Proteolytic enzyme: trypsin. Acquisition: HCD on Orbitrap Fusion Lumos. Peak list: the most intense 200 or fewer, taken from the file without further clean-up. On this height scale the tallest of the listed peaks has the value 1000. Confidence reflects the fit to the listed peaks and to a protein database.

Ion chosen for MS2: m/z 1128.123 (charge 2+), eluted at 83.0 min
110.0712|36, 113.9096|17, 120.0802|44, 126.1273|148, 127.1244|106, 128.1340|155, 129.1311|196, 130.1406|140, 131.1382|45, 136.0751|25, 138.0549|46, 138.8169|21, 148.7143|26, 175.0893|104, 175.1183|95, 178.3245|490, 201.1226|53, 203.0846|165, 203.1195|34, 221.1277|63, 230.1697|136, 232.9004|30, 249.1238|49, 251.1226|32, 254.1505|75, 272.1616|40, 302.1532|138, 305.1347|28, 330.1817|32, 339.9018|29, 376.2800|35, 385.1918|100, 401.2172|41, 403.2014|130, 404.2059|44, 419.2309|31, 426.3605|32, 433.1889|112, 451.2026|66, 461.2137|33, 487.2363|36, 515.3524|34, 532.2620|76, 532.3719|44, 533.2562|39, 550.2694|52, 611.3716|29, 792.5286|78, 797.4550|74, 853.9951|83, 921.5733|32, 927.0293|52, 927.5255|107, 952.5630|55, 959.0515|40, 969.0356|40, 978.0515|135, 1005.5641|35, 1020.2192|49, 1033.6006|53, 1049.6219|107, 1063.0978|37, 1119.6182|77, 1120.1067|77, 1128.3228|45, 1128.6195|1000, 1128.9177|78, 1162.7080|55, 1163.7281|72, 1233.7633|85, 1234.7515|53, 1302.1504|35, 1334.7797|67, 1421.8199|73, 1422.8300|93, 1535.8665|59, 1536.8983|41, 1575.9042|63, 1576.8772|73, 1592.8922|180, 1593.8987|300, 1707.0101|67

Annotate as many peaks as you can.
y1 +R 175.1183, y2 +K(tmt) 532.3719, y4 +LF 792.5286, y5 +E 921.5733, y6 +Q 1049.6219, y7 +I 1162.7080, y8 +A 1233.7633, y9 +T 1334.7797, y10 +S 1421.8199, y11 +N 1535.8665, y12 +G 1592.8922, y14²⁺ +FI 927.0293, b2 +MA 203.0846, b3 +V 302.1532, b4 +T 403.2014, b5 +F 550.2694, y2-NH3 515.3524, y15-NH3²⁺ 969.0356, b4-H2O 385.1918, b5-H2O 532.2620, a2 175.0893, precursor-NH3²⁺ 1119.6182, AVT-H2O internal 254.1505, AVT internal 272.1616, AVTF internal 419.2309, imm F 120.0802, tag ion 230.1697, reporter ion 126.1273, reporter ion 127.1244, reporter ion 128.1340, reporter ion 129.1311, reporter ion 130.1406, reporter ion 131.1382, b4+i 404.2059, y14²⁺+i 927.5255, y10+i 1422.8300, y12+i 1593.8987

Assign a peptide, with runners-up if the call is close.
  MAVTFIGNSTAIQELFK(tmt)R [very high]